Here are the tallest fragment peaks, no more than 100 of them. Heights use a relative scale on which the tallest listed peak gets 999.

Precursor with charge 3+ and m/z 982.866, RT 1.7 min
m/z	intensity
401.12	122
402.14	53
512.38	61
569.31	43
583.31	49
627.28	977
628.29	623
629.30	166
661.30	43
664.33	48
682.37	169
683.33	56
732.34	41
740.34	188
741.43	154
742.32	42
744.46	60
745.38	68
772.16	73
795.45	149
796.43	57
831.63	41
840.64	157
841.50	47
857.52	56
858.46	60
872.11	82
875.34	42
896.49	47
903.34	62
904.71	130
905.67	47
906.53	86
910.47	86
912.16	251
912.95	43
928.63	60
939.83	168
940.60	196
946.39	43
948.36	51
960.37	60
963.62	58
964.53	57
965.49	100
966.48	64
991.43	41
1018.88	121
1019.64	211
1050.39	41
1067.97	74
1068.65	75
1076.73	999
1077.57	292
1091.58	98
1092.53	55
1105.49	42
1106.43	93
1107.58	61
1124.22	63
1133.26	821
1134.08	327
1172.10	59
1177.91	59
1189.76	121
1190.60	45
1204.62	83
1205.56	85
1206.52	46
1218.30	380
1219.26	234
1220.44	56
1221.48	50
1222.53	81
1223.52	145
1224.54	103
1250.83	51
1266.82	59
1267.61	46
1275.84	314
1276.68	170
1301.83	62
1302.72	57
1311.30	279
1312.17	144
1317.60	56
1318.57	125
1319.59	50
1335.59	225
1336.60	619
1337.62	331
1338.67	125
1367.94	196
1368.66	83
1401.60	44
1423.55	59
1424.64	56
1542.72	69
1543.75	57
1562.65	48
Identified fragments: 661.30 y_7, 732.34 y_8, 1091.58 y_11, 1204.62 y_12, 1317.60 y_13, 1542.72 y_15, 772.16 y_15²⁺, 840.64 y_16²⁺, 904.71 y_17²⁺, 627.28 y_18³⁺, 1018.88 y_20²⁺, 1076.73 y_21²⁺, 1133.26 y_22²⁺, 1189.76 y_23²⁺, 1218.30 y_24²⁺, 1275.84 y_25²⁺, 1311.30 y_26²⁺, 1367.94 y_27²⁺, 912.16 y_27³⁺, 512.38 b_5, 569.31 b_6, 682.37 b_7, 795.45 b_8, 910.47 b_9, 1068.65 b_11, 872.11 b_17²⁺, 928.63 b_18²⁺, 963.62 b_10-H2O, 683.33 b_7 M+1, 796.43 b_8 M+1, 1092.53 y_11 M+1, 1543.75 y_15 M+1
Likeliest peptide: LVLADGLIDASAQHPQLIIDMATLTGAAK
Confidence in the match: almost certain
Close rivals: none
PTMs: none
Chemical formula: C130H220N34O41S
Theoretical neutral mass: 2945.5896 Da
Matched intensity: 46%
Cleavages seen: 17 of 28
Measured neutral mass: 2945.576 Da

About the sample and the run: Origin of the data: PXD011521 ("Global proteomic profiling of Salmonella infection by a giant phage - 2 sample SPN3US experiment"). Digestion was done with trypsin. Analysis was carried out on LTQ Orbitrap Velos. Fragment tolerance: 0.5 m/z.